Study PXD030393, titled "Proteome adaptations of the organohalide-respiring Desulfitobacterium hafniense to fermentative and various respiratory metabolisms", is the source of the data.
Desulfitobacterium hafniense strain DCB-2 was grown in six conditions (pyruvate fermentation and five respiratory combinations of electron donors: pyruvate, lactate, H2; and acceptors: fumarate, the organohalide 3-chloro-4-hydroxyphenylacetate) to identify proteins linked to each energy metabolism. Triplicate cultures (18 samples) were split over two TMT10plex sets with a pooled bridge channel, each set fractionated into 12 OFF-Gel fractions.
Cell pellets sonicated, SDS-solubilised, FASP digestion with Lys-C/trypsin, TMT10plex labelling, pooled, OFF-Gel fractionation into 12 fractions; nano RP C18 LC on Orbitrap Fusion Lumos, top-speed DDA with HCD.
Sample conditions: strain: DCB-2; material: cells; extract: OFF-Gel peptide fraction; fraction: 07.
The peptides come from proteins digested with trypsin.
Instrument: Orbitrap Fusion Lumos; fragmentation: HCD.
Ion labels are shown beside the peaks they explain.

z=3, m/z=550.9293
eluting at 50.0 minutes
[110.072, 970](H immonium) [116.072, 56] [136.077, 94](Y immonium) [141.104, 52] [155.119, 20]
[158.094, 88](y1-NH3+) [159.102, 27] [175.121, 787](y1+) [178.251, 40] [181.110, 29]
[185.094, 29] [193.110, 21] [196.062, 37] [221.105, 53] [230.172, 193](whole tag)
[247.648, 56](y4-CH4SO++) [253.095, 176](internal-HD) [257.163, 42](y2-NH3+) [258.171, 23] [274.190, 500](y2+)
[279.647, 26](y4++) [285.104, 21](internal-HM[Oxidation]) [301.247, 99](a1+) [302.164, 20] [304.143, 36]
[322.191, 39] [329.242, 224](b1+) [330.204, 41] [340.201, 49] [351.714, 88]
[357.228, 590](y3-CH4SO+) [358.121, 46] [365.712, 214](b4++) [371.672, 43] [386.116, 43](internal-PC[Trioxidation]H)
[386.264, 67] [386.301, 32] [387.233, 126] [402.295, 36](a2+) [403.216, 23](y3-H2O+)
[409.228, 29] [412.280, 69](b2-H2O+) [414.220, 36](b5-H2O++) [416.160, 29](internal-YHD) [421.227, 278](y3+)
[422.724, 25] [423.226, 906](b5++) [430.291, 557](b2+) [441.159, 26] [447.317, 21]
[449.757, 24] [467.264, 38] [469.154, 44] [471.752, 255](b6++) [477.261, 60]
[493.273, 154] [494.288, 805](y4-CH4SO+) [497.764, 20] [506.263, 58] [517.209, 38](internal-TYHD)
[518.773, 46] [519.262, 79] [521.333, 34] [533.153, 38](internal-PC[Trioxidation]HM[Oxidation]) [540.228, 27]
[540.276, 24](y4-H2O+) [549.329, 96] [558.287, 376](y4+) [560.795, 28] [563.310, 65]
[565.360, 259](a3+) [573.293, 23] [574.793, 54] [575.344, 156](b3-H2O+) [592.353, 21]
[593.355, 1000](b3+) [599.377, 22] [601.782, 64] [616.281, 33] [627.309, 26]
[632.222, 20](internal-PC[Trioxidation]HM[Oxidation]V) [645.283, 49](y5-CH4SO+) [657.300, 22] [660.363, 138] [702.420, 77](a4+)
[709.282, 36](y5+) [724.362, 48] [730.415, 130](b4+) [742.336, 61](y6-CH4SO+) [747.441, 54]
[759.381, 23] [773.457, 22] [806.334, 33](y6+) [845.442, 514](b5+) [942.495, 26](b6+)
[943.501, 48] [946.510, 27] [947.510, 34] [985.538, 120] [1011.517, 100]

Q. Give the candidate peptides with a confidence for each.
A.
#1 [TMT6plex]-VTYHDPC[Trioxidation]HM[Oxidation]VR: 90%